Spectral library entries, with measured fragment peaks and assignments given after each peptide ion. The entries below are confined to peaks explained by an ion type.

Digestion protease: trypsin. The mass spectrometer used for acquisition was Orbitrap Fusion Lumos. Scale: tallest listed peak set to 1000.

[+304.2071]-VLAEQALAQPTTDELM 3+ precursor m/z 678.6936
mz 1228.720 intensity 199 <b9>
mz 1100.661 intensity 233 <b8>
mz 1029.621 intensity 412 <b7>
mz 916.540 intensity 710 <b6>
mz 845.504 intensity 465 <b5>
mz 806.354 intensity 118 <y7>
mz 717.444 intensity 684 <b4>
mz 657.307 intensity 120 <int PTTDEL>
mz 588.403 intensity 1000 <b3>
mz 544.224 intensity 374 <int PTTDE>
mz 517.366 intensity 667 <b2>
mz 415.181 intensity 398 <int PTTD>
mz 404.282 intensity 537 <b1>
mz 346.123 intensity 148 <int TDE>
mz 263.142 intensity 164 <y2>
mz 258.107 intensity 93 <int EQ>
mz 245.075 intensity 129 <int DE>
mz 243.132 intensity 100 <int EL>
mz 240.097 intensity 124 <int EQ-H2O>
mz 199.108 intensity 134 <int PT>
mz 181.097 intensity 117 <int PT-H2O>
mz 171.113 intensity 166 <int PT-CO>
mz 150.058 intensity 292 <y1>
ID confidence: 99%

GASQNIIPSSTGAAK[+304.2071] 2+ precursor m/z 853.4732
mz 1135.661 intensity 120 <y9>
mz 1023.583 intensity 1000 <y8 isotope>
mz 1022.580 intensity 938 <y8>
mz 1004.571 intensity 44 <y8-H2O>
mz 925.531 intensity 83 <y7>
mz 838.495 intensity 89 <y6>
mz 751.462 intensity 102 <y5>
mz 684.367 intensity 66 <b7>
mz 667.347 intensity 39 <b7-NH3>
mz 656.373 intensity 29 <a7>
mz 650.416 intensity 138 <y4>
mz 593.394 intensity 84 <y3>
mz 571.283 intensity 188 <b6>
mz 554.256 intensity 173 <b6-NH3>
mz 553.274 intensity 76 <b6-H2O>
mz 522.358 intensity 192 <y2>
mz 458.199 intensity 74 <b5>
mz 451.320 intensity 232 <y1>
mz 443.224 intensity 75 <int SQNI>
mz 441.173 intensity 112 <b5-NH3>
mz 356.193 intensity 69 <int QNI>
mz 344.156 intensity 29 <b4>
mz 341.218 intensity 35 <int NII>
mz 330.140 intensity 110 <int SQN>
mz 326.146 intensity 33 <b4-H2O>
mz 305.215 intensity 31 <tag ion>
mz 243.109 intensity 37 <int QN>
mz 228.134 intensity 69 <int NI>
mz 216.098 intensity 74 <b3>
mz 200.139 intensity 39 <int NI-CO>
ID confidence: 99%